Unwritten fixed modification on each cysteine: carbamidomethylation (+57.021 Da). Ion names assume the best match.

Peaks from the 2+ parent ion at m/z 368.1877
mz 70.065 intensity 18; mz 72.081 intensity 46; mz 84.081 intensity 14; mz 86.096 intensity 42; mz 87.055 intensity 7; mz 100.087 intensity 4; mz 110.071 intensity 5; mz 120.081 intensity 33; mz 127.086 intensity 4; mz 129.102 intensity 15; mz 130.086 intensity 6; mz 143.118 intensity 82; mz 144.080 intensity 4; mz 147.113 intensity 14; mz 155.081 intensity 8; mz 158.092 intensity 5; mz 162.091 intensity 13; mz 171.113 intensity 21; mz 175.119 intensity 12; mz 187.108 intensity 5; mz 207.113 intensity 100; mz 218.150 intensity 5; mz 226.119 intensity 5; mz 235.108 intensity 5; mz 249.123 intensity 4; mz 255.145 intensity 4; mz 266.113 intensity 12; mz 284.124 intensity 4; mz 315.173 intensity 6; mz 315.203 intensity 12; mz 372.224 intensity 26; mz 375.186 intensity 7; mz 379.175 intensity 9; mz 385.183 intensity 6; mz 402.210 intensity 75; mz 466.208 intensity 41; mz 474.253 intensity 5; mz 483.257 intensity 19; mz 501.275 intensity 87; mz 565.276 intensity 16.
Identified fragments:
70.065: imm P
84.081: imm K-NH3
120.081: imm F
127.086: internal-GP-CO
129.102: y1-H2O
130.086: y1-NH3
147.113: y1
155.081: internal-GP
207.113: a2
218.150: y2
226.119: internal-GPA
235.108: b2
266.113: internal-EGP-H2O
284.124: internal-EGP
315.203: y3
372.224: y4
483.257: y5-H2O
Possible sequences: {"SFEGPAK": 0.99}
Molecular formula: C33H50N8O11 | Calculated monoisotopic mass: 734.3599 Da | Backbone bonds with an ion: 5 of 6 | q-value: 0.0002 | Order taken from the database: S1-F2

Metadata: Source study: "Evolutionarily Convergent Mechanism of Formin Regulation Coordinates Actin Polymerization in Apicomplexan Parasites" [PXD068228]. Sample origin: Toxoplasma gondii ME49. The sample: strain: ME49; extract: in-gel tryptic digest. The protein sample was treated with trypsin for digestion. Spectra were acquired on Orbitrap Eclipse.